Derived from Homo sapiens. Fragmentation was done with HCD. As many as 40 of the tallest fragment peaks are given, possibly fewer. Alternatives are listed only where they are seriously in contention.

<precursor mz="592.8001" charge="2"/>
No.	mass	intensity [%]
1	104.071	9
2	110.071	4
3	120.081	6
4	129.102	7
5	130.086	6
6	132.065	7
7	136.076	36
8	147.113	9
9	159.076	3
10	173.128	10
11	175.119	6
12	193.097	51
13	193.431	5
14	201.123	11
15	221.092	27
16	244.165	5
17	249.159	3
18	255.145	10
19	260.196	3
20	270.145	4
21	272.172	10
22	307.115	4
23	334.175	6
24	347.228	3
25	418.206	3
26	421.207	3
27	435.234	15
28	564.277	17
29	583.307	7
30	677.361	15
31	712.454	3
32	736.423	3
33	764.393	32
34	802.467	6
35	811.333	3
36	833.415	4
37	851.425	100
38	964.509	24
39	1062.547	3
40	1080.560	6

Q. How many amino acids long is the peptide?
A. Length: 10 residues.

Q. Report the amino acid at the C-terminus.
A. R (arginine).

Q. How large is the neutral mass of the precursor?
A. (m/z − 1.00728) × 2 = 1183.586 Da.

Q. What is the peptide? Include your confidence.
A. GYISSLEYPR [99%]

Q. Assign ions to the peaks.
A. 851.425 is y7; 193.097 is a2; 136.076 is imm(Y); 764.393 is y6; 221.092 is b2; 964.509 is y8; 564.277 is y4; 435.234 is y3; 677.361 is y5; 201.123 is internal IS; 272.172 is y2; 173.128 is internal IS-CO; 255.145 is y2-NH3; 334.175 is b3; 175.119 is y1; 833.415 is y7-H2O; 421.207 is b4; 418.206 is y3-NH3

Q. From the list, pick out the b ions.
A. b2, b3 and b4.

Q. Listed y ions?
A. y1, y2, y3, y4, y5, y6, y7 and y8.

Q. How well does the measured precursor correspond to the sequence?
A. The deviation from the calculated m/z of 592.8009 is -1.4 ppm.

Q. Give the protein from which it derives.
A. Complement C1r subcomponent (C1R, P00736), residues 203 to 212.